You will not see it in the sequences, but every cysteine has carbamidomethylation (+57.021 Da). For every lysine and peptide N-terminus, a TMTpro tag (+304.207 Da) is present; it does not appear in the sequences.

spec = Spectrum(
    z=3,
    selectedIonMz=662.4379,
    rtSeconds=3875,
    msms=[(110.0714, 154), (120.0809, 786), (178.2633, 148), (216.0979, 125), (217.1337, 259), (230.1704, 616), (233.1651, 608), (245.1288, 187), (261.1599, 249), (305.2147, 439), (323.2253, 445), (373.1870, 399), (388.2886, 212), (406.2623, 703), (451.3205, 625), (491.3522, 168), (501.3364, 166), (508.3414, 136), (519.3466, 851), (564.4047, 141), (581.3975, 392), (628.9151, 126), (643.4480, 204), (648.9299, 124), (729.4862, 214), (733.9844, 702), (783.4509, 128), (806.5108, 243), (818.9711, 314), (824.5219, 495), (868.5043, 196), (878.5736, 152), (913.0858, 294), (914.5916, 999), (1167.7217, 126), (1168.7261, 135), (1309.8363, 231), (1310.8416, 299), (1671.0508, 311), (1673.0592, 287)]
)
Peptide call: TIPIKYPLK [99%]
Modifications: only the fixed ones
Elemental formula: C77[13C]21H164N14[15N]6O21
Error: +0.6 ppm
Intensity explained: 41%
Backbone bonds with an ion: 6 of 8
Protein: Isoleucine--tRNA ligase, cytoplasmic (Iars1, Q8BU30)
Organism: Mus musculus
Observed mass: 1984.292 Da
Residues whose order the peaks leave open: P3-I4, Y6-P7
Fragment matches:
- intact tag, 305.2147
- b(1), 406.2623
- y(1), 451.3205
- a(2), 491.3522
- b(2)-18, 501.3364
- b(2), 519.3466
- y(2), 564.4047
- b(5)^2, 581.3975
- y(5)^2, 628.9151
- y(3)-18, 643.4480
- b(4), 729.4862
- y(7)^2, 733.9844
- y(4)-18, 806.5108
- y(4), 824.5219

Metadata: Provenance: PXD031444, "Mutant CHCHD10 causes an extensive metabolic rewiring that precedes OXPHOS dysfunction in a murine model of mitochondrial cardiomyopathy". In terms of species, the sample is from Mus musculus. The sample: material: heart. enzyme=trypsin. The instrument was Orbitrap Fusion Lumos, and the fragmentation method was HCD.